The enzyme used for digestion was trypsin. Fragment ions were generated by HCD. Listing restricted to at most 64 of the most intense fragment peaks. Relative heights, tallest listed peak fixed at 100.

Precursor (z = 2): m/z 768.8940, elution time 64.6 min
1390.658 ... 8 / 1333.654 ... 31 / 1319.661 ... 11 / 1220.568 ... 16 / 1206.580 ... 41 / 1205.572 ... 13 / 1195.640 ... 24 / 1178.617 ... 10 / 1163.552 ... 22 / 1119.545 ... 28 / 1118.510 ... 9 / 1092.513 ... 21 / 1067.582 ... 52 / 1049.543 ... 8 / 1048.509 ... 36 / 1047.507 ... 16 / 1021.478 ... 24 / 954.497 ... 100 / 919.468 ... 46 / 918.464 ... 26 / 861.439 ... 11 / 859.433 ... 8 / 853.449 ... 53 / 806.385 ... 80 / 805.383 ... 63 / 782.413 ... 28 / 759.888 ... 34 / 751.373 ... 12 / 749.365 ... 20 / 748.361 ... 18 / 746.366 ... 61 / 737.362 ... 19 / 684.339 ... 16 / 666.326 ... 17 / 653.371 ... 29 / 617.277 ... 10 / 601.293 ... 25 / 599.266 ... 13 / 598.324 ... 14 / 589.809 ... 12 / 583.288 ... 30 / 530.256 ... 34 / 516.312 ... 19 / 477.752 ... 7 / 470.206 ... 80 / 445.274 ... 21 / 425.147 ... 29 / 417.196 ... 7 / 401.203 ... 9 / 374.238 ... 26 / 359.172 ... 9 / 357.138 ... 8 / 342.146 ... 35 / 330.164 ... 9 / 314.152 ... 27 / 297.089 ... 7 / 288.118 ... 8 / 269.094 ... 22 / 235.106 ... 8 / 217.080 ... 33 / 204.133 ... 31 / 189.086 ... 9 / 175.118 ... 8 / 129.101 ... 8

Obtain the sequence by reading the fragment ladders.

The uncharged mass of the precursor at m/z 768.8940 (2+) is 1535.773 Da.

y series, reading in from the C-terminus, initial value water plus a proton (19.018):
y2 204.133: +185.115 = a gap (could be G + K, in either order)
y4 374.238: +170.105 = a gap (could be A + V, or G + L/I, in either order)
y5 445.274: +71.036 = A
y6 516.312: +71.038 = A
y7 653.371: +137.059 = H
y8 782.413: +129.042 = E
y9 853.449: +71.036 = A
y10 954.497: +101.048 = T
y11 1067.582: +113.085 = L/I
y12 1195.640: +128.058 = Q
The gap from the last y ion to the whole peptide (MH+) is 341.14, which corresponds to a gap (could be C(+125.05) + L/I, in either order)

Reading the b ions from the N-terminus, with a proton (1.007) as the start:
b2 342.146: +341.139 = a gap (could be C(+125.05) + L/I, in either order)
b3 470.206: +128.060 = Q
b4 583.288: +113.082 = L/I
b5 684.339: +101.051 = T
b(n) 1021.478: +337.139 = a gap, left open
b(n) 1092.513: +71.035 = A
b(n) 1163.552: +71.039 = A
b(n) 1220.568: +57.016 = G
b(n) 1333.654: +113.086 = L/I
Delta (MH+ - H2O - last b): 185.12 = a gap (could be G + K, in either order)

Together the steps give [341.139]QLTAEHAAGL[185.115], with each open stretch written as its mass. Read L as L or I.

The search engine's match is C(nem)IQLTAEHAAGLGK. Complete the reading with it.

341.139 = C(nem)I (calculated 341.141)
185.115 = GK (calculated 185.116)
Total: 1535.777 Da calculated, 1535.773 Da from the precursor.

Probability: 99%
Matched peaks: 129.10 -> y1-18 | 204.13 -> y2 | 314.15 -> a2 | 342.15 -> b2 | 374.24 -> y4 | 445.27 -> y5 | 470.21 -> b3 | 477.75 -> y10^2+ | 516.31 -> y6 | 583.29 -> b4 | 589.81 -> y12-17^2+ | 598.32 -> y12^2+ | 653.37 -> y7 | 666.33 -> b5-18 | 684.34 -> b5 | 737.36 -> b6-18 | 759.89 -> parent-18^2+ | 782.41 -> y8 | 853.45 -> y9 | 954.50 -> y10 | 1021.48 -> b8 | 1067.58 -> y11 | 1092.51 -> b9 | 1163.55 -> b10 | 1178.62 -> y12-17 | 1195.64 -> y12 | 1220.57 -> b11 | 1333.65 -> b12
Likely co-fragmented peptide: SELSAELGFAPEER/2 at m/z 767.87, with 175.12 -> y1 | 217.08 -> b2 | 330.16 -> b3 | 417.20 -> b4 | 530.26 -> y4 | 601.29 -> y5 | 617.28 -> b6 | 748.36 -> y6 | 805.38 -> y7 | 918.46 -> y8 | 1047.51 -> y9 | 1205.57 -> y11